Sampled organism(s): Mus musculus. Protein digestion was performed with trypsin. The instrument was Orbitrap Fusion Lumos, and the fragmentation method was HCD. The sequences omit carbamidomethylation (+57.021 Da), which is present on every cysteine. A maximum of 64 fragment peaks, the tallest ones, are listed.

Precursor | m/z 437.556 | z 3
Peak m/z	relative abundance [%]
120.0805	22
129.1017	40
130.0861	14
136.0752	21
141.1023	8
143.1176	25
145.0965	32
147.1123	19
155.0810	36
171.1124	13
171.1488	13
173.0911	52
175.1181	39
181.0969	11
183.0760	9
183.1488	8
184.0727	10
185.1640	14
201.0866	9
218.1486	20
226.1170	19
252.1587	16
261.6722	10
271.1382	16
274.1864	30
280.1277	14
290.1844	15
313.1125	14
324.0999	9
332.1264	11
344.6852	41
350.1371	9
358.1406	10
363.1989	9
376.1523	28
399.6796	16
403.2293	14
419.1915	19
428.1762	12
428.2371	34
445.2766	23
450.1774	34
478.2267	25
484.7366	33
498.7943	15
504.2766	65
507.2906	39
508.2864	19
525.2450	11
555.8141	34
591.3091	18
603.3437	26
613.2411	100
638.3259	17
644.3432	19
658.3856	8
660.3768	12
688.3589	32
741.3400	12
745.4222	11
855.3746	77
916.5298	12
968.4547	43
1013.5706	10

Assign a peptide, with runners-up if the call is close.
ATAVIK[+114.0429]YCDR, 99%

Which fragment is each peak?
136.0752 = Imm-Y, 145.0965 = a2, 155.0810 = b2-H2O, 173.0911 = b2, 175.1181 = y1, 226.1170 = b3-H2O, 419.1915 = y5-H2O++, 450.1774 = y3, 484.7366 = y6++, 613.2411 = y4, 855.3746 = y5, 968.4547 = y6

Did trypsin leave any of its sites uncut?
There are none.

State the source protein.
Titin (Ttn, A2ASS6), residues 30892 to 30901.